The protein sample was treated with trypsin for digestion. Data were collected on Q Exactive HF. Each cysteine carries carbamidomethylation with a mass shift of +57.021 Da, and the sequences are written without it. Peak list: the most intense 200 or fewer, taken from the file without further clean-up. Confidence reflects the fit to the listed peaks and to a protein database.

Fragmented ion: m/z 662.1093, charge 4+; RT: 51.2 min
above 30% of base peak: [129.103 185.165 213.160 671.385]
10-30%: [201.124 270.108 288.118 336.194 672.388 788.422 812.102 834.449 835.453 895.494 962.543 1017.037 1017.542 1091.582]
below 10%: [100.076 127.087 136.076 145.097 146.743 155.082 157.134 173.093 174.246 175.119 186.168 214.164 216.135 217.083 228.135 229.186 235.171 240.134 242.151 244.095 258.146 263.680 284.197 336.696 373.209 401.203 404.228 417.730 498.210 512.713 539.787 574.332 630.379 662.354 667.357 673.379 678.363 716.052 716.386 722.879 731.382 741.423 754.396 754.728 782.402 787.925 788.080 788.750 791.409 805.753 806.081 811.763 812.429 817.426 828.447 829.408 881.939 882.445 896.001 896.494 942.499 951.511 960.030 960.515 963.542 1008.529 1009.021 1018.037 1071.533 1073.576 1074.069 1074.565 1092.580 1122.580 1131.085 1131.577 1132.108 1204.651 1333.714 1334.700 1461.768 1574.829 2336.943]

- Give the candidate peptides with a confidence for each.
  VIATDINESKLQELEKYPGIQTR, 99%

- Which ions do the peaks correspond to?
  y1 +R at 175.119; y3 +QT at 404.228; y5 +GI at 574.332; y6 +P at 671.385; y6++ at 336.194; y7 +Y at 834.449; y7++ at 417.730; y8 +K at 962.543; y9 +E at 1091.582; y10 +L at 1204.651; y11 +E at 1333.714; y11++ at 667.357; y12 +Q at 1461.768; y12++ at 731.382; y13 +L at 1574.829; y13++ at 787.925; y15++ +SK at 895.494; y16++ +E at 960.030; y17++ +N at 1017.037; y17+++ at 678.363; y18++ +I at 1073.576; y18+++ at 716.052; y19++ +D at 1131.085; y19+++ at 754.396; y20+++ +T at 788.080; y21+++ +A at 811.763; b2 +VI at 213.160; b3 +A at 284.197; y7-NH3 at 817.426; y12-NH3++ at 722.879; y16-NH3++ at 951.511; y17-NH3++ at 1008.529; y19-NH3++ at 1122.580; a2 at 185.165; int(PG-CO) at 127.087; int(AT-CO) at 145.097; int(PG) at 155.082; int(AT) at 173.093; int(SK) at 216.135; int(TD) at 217.083; int(IN) at 228.135; int(EK-H2O) at 240.134; int(LQ) at 242.151; int(EK) at 258.146; int(ATD-H2O) at 270.108; int(ATD) at 288.118; int(IATD) at 401.203; imm(Y) at 136.076; a2 isotope at 186.168; b2 isotope at 214.164; y6++ isotope at 336.696; y6 isotope at 672.388; y18+++ isotope at 716.386; y19+++ isotope at 754.728; y13++ isotope at 788.422; y21+++ isotope at 812.102; y7 isotope at 835.453; y15++ isotope at 896.001; y8 isotope at 963.542; y17++ isotope at 1017.542; y17++ 2nd isotope at 1018.037; y18++ isotope at 1074.069; y18++ 2nd isotope at 1074.565; y9 isotope at 1092.580